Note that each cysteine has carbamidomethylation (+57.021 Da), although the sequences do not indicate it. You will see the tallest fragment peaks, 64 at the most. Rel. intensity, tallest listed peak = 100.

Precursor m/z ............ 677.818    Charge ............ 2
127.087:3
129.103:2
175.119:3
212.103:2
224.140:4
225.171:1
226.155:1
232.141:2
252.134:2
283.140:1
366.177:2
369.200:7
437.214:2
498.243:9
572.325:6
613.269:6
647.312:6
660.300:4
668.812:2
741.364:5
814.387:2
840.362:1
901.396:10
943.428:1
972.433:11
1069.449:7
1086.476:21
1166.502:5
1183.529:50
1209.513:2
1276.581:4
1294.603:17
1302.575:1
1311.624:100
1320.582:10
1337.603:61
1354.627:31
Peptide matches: {"K(carb)PNACKDEHGR": "50%", "(carb)-KPNACKDEHGR": "40%"}
Localization is not certain.
From protein: Inosine-5'-monophosphate dehydrogenase (guaB, A0A330EP11)
Location: 207-217
Species: Enterobacter cloacae
Precursor neutral mass: 1353.621 Da
Fragment annotation (top candidate):
127.087:3 (unassigned)
129.103:2 (unassigned)
175.119:3 (y1)
212.103:2 (unassigned)
224.140:4 (unassigned)
225.171:1 (unassigned)
226.155:1 (unassigned)
232.141:2 (y2)
252.134:2 (b2-NH3)
283.140:1 (int. PNA)
366.177:2 (b3-NH3)
369.200:7 (y3)
437.214:2 (b4-NH3)
498.243:9 (y4)
572.325:6 (unassigned)
613.269:6 (y5)
647.312:6 (unassigned)
660.300:4 (unassigned)
668.812:2 (precursor-H2O²⁺)
741.364:5 (y6)
814.387:2 (unassigned)
840.362:1 (b7-NH3)
901.396:10 (y7)
943.428:1 (unassigned)
972.433:11 (y8)
1069.449:7 (y9-NH3)
1086.476:21 (y9)
1166.502:5 (y10-NH3)
1183.529:50 (y10)
1209.513:2 (unassigned)
1276.581:4 (unassigned)
1294.603:17 (unassigned)
1302.575:1 (unassigned)
1311.624:100 (unassigned)
1320.582:10 (unassigned)
1337.603:61 (unassigned)
1354.627:31 (precursor)

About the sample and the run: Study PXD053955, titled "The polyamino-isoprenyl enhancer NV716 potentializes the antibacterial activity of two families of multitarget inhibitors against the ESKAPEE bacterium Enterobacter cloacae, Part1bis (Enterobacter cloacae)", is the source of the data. The sample was sourced from Enterobacter cloacae. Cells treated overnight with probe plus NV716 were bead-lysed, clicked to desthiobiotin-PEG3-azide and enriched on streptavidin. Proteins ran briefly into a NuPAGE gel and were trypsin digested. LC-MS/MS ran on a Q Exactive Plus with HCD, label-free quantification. Experimental condition: strain: ATCC 23355; material: cell lysate; extract: streptavidin enrichment of click-labelled proteins. The proteins were cleaved with trypsin. These spectra were measured on Q Exactive Plus. These are deconvoluted peaks, so an ion of higher charge, the precursor included, can appear at its 1+ m/z.